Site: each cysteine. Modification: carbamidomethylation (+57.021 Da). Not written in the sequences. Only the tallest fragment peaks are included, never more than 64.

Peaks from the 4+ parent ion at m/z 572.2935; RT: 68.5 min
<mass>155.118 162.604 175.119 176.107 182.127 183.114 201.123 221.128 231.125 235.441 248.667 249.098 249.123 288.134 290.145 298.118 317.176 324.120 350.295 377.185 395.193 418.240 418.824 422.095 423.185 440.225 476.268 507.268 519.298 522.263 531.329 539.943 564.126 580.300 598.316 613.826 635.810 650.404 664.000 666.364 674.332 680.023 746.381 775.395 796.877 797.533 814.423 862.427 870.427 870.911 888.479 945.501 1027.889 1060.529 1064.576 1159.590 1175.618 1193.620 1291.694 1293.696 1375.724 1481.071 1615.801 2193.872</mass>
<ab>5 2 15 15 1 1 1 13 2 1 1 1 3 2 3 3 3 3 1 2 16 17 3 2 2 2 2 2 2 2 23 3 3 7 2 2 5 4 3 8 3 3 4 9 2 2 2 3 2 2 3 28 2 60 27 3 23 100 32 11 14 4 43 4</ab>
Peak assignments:
175.119: y_1+ +R
290.145: y_2+ +D
418.240: y_3+ +K
531.329: y_4+ +I
775.395: y_6+ +ED
888.479: y_7+ +L
945.501: y_8+ +G
1060.529: y_9+ +N[Deamidated]
1159.590: y_10+ +V
580.300: y_10++
870.427: y_14++
680.023: y_17+++ +GIK
249.123: b_2+ +FT
613.826: b_10++
635.810: y_11-NH3++
288.134: b_3-H2O+
666.364: b_6-H2O+
221.128: a_2+
Candidate peptides:
1) FTGIKHEWQVN[Deamidated]GLEDIKDR 0.99
Modified residues: deamidation on N11
Cleavages seen: 11 of 18
Source protein: Cofilin-1 (cfl1, A0A6P6L9Z3)
Location: 125-143
Precursor neutral mass: 2285.145 Da
Order not fixed by the main ion series: F1-T2, G3-K5, H6-Q9, E14-D15

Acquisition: The biological material was derived from Carassius carassius. Sample conditions: material: brain; extract: phosphopeptides (TiO2 enrichment). The proteins had been digested by trypsin. The peptides were measured on Q Exactive.